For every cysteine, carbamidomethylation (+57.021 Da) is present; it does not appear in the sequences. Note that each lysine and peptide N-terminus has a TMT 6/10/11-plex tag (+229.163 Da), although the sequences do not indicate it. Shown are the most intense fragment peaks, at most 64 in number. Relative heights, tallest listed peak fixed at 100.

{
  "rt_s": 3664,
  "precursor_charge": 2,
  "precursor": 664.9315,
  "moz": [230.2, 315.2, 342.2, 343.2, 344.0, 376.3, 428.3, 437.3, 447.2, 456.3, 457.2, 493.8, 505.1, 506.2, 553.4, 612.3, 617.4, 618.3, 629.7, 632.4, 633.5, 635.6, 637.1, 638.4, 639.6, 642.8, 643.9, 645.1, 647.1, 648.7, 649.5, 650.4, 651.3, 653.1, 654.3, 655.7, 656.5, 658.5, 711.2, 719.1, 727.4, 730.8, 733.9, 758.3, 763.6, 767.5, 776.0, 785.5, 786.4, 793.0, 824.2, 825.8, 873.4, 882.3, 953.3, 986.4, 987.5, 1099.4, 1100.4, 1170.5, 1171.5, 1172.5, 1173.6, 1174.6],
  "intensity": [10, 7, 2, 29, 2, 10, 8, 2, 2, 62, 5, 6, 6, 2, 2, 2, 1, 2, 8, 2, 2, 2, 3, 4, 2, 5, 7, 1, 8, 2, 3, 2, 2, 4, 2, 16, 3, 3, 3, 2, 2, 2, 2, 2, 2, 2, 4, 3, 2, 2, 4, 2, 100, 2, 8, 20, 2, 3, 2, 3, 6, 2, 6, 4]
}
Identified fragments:
y(1) 376.3
y(2) 505.1
y(3) 618.3
y(6) 873.4
y(7) 986.4
y(7)^2 493.8
b(1) 343.2
b(2) 456.3
b(5) 711.2
b(6) 824.2
b(7) 953.3
a(1) 315.2
a(2) or y(6)-18^2 428.3
precursor-18^2 655.7
b(2) M+1 457.2
y(2) M+1 506.2
y(7) M+1 987.5
Call: LLPGTIEK
Conf.: 99%
Modifications: only the fixed ones
Precursor error: +0.3 ppm
Backbone bonds with an ion: 5 of 7
Protein match: Rho guanine nucleotide exchange factor 7 (Arhgef7, Q9ES28)
Residues: 48-55
Organism: Mus musculus
Observed mass: 1327.848 Da
Stretches of unproven order: P3-T5

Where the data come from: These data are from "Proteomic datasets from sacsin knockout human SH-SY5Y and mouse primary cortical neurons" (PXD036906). The biological source of the sample is Mus musculus. Digestion of the proteins employed trypsin. Fragmentation used: CID. Fragment tolerance: 0.5 m/z.